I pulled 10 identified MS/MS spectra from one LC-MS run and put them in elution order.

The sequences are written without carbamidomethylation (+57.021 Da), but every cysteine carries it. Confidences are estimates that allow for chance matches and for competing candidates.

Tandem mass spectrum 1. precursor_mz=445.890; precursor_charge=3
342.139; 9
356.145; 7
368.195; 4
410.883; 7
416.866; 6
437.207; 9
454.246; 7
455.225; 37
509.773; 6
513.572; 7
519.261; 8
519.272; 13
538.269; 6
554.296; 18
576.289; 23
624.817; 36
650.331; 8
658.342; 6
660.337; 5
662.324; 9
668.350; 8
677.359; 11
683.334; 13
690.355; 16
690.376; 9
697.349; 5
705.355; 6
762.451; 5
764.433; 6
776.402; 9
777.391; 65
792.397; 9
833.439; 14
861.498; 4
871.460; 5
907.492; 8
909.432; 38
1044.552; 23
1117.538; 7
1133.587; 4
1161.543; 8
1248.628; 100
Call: SPNKPEEVLHAD, 99%
Modified residues: none; Molecular formula: C57H90N16O21; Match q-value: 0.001; Precursor neutral mass: 1334.648 Da
Assignments:
342.14: y3
356.15: internal PEE
437.21: y4-H2O
455.23: y4
519.27: y9++
554.30: y5
576.29: y10++
624.82: y11++
683.33: y6
705.36: internal PEEVLH
909.43: y8
1248.63: y11

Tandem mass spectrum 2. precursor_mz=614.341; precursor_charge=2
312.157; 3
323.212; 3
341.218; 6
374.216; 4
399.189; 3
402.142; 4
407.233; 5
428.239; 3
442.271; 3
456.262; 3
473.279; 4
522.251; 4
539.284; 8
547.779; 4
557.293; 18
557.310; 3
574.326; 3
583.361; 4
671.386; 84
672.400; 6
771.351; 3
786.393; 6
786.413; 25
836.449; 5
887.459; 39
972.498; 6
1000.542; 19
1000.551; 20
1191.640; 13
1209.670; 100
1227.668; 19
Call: QVLTDPTVQAR, 99%
Modified residues: none; Molecular formula: C52H90N16O18; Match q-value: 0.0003; Precursor neutral mass: 1226.667 Da
Assignments:
323.21: b3-H2O
341.22: b3
374.22: y3
442.27: b4
456.26: y4-NH3
473.28: y4
539.28: b5-H2O
557.29: b5
557.31: y5-NH3
574.33: y5
671.39: y6
786.41: y7
836.45: b8-H2O
887.46: y8
1000.54: y9
1227.67: prec

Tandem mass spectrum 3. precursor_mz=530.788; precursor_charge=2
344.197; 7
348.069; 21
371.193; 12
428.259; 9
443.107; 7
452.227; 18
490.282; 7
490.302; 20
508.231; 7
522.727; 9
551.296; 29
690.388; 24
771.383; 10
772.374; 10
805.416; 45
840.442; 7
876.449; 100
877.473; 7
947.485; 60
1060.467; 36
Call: LAADAEPVFK, 99%
Modified residues: none; Molecular formula: C49H77N11O15; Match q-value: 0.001; Precursor neutral mass: 1059.561 Da
Assignments:
344.20: internal PVF
371.19: b4
490.30: y4
690.39: y6
805.42: y7
876.45: y8
947.49: y9

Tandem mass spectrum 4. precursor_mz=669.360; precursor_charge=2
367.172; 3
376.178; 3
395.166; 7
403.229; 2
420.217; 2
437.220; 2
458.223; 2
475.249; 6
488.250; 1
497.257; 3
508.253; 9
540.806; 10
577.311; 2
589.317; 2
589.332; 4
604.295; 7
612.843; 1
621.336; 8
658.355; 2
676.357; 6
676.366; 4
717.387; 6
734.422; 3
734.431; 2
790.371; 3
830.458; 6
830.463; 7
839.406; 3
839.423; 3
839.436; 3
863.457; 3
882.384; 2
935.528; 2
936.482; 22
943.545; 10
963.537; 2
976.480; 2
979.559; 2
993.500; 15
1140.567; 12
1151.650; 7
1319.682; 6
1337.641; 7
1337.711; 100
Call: DAAHILIEVNDK, 99%
Modified residues: none; Molecular formula: C58H96N16O20; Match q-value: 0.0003; Precursor neutral mass: 1336.705 Da
Assignments:
367.17: a4
376.18: y3
395.17: b4
458.22: y4-NH3
475.25: y4
508.25: b5
540.81: y9++
604.30: y5
621.34: b6
717.39: y6
734.42: b7
830.46: y7
863.46: b8
943.55: y8
1151.65: y10
1337.71: prec

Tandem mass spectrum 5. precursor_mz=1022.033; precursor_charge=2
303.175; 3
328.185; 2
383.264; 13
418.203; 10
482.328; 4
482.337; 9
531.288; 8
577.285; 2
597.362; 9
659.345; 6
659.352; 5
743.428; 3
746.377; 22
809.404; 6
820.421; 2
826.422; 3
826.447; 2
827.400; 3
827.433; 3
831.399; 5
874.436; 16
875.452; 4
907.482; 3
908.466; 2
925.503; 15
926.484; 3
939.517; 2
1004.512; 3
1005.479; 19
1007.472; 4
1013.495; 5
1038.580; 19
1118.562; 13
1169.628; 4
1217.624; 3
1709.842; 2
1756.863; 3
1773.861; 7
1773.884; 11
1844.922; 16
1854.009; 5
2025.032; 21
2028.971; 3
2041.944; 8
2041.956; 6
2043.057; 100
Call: VVAIVDNDVIMQSQLDQR, 99%
Modified residues: none; Molecular formula: C86H147N25O30S; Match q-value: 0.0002; Precursor neutral mass: 2042.051 Da
Assignments:
303.18: y2
328.19: internal IVD
383.26: b4
418.20: y3
482.34: b5
531.29: y4
597.36: b6
659.35: y5
746.38: y6
809.40: b8-NH3
826.42: b8
827.43: b8 M+1
874.44: y7
907.48: b9-H2O
908.47: b9-NH3
925.50: b9
1005.48: y8
1038.58: b10
1118.56: y9
1169.63: b11
1217.62: y10
1756.86: y15-NH3
1773.88: y15
1844.92: y16
2043.06: prec

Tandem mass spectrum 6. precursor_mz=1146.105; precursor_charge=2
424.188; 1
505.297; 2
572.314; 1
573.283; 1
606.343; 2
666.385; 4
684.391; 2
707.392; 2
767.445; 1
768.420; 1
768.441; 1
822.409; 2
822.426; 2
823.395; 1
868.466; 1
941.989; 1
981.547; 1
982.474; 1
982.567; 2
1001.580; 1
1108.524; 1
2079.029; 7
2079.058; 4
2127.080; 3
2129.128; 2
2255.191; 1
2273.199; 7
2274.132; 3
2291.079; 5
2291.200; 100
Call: VLAEGTLTTLDNQIDTTTGTVK, 90%
Modified residues: none; Molecular formula: C97H167N25O38; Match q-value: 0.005; Precursor neutral mass: 2290.195 Da
Assignments:
505.30: y5
606.34: y6
666.39: b7-H2O
684.39: b7
707.39: y7
822.43: y8
868.47: b9-H2O
981.55: b10-H2O
2079.06: y20
2127.08: b21-H2O
2291.20: prec

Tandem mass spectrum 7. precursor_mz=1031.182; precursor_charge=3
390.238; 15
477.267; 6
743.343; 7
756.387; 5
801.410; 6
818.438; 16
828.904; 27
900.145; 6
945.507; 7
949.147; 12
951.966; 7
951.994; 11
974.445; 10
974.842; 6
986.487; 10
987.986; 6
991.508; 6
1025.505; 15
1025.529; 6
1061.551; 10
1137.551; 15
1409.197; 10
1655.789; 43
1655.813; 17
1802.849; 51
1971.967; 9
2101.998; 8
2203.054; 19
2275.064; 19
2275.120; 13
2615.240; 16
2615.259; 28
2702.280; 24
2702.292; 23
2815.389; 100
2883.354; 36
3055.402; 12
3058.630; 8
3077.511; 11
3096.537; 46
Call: YILSGGNLATEAVFPDTWHGSAMDAINLK, 90%
Modified residues: none; Molecular formula: C139H211N35O43S; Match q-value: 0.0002; Precursor neutral mass: 3090.524 Da
Assignments:
390.24: b3
477.27: b4
801.41: b8-NH3
818.44: b8
1025.51: prec-NH3+++
1137.55: y21++
1655.79: y15
1802.85: y16
2102.00: y19
2203.05: y20
2615.26: y25
2702.29: y26
2815.39: y27

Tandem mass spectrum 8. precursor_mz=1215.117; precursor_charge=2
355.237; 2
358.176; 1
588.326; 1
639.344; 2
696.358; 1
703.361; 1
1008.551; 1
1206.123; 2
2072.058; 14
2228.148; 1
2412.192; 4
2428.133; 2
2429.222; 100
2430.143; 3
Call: NSGVPALGQALGFNTIGEDLNWR, 90%
Modified residues: none; Molecular formula: C107H165N31O34; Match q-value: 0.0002; Precursor neutral mass: 2428.219 Da
Assignments:
358.18: b4
588.33: y4
639.34: b7
696.36: b8
703.36: y5
1008.55: b11
1206.12: prec-H2O++
2072.06: y19
2228.15: y21
2429.22: prec

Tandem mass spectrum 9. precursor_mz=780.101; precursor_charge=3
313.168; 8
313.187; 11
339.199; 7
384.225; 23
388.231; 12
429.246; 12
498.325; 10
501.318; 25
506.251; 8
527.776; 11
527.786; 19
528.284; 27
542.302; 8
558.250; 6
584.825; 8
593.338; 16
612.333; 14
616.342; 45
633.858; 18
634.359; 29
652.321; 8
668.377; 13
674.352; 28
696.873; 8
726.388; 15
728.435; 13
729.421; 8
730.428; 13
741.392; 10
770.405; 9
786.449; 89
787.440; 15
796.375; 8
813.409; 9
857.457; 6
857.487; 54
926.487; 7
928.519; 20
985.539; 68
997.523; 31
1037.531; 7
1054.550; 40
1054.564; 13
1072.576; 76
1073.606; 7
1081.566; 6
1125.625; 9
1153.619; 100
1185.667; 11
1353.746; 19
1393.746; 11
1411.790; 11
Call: IAQALDNSLAGVISGAAGLDIAAAR, 99%
Modified residues: none; Molecular formula: C100H172N30O34; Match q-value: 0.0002; Precursor neutral mass: 2337.281 Da
Assignments:
313.19: b3
384.23: b4
388.23: y4
429.25: y9++
501.32: y5
527.79: y12-H2O++
528.28: y12-NH3++
584.83: y13-NH3++
593.34: y13++
612.33: b6
616.34: y6
633.86: y14-H2O++
634.36: y14-NH3++
726.39: b7
729.42: y7
786.45: y8
796.38: b8-NH3
813.41: b8
857.49: y9
926.49: b9
928.52: y10
985.54: y11
997.52: b10
1037.53: b11-NH3
1054.55: b11
1054.56: y12-H2O
1072.58: y12
1125.63: a12
1153.62: b12
1185.67: y13
1353.75: b14
1393.75: b15-NH3

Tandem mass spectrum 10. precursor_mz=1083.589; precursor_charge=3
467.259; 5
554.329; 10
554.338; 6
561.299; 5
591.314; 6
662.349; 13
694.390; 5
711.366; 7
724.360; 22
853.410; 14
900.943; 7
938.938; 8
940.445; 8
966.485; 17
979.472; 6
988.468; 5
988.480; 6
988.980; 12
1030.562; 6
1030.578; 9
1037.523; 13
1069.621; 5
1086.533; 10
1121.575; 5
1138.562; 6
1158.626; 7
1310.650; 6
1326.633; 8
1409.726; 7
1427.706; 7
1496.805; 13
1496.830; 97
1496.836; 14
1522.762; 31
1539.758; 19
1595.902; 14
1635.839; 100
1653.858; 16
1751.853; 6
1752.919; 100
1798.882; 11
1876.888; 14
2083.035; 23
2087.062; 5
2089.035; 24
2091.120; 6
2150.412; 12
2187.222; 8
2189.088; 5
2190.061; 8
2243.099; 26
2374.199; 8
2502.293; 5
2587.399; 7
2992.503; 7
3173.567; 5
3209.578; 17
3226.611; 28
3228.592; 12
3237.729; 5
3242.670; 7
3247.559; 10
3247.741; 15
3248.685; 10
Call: VTYGVAAGSANAYTLTLVPQLQGGLVDGMILR, 90%
Modified residues: none; Molecular formula: C145H238N38O44S; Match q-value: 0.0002; Precursor neutral mass: 3247.745 Da
Assignments:
467.26: internal PQLQ
591.31: b6
662.35: b7
1030.58: y10
1158.63: y11
1326.63: b14
1496.83: y14
1522.76: b16-H2O
1595.90: y15
1635.84: b17-H2O
1653.86: b17
1752.92: b18
2091.12: b21
2187.22: y20
2587.40: y25

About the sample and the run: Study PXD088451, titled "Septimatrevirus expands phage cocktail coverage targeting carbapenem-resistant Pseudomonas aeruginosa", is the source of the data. Digest: trypsin. Spectra were acquired on timsTOF HT.